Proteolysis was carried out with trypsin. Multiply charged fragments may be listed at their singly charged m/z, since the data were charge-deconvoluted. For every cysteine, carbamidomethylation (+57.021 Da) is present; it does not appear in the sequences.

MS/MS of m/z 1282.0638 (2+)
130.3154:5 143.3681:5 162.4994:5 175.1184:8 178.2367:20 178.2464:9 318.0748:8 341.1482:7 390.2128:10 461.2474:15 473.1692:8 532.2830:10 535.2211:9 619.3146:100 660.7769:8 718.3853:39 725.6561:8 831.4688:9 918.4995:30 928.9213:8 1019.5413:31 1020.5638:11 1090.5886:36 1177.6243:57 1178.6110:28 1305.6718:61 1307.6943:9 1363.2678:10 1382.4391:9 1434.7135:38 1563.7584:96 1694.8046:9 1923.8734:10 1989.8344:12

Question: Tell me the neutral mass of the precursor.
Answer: Mass (neutral) 2562.113 Da, computed as (m/z − 1.00728) × 2.

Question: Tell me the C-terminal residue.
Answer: Arginine, R.

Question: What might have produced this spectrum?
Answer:
1) TGGSSYSDNMEEQSATSLVSAASQR (prob. 99%)

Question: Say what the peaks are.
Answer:
  175.1184 y1
  390.2128 y3
  461.2474 y4
  532.2830 y5
  535.2211 b6-18
  619.3146 y6
  718.3853 y7
  831.4688 y8
  918.4995 y9
  1019.5413 y10
  1090.5886 y11
  1177.6243 y12
  1305.6718 y13
  1434.7135 y14
  1563.7584 y15
  1694.8046 y16
  1923.8734 y18

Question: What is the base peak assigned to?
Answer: m/z 619.3146, ion y6, the last 6 residues (SAASQR), charge 1+.

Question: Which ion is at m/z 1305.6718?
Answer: That peak, m/z 1305.6718, is y13: the last 13 residues (QSATSLVSAASQR), charge 1+.

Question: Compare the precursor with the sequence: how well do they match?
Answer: The m/z should be 1282.0643 in theory, so the error is -0.4 ppm.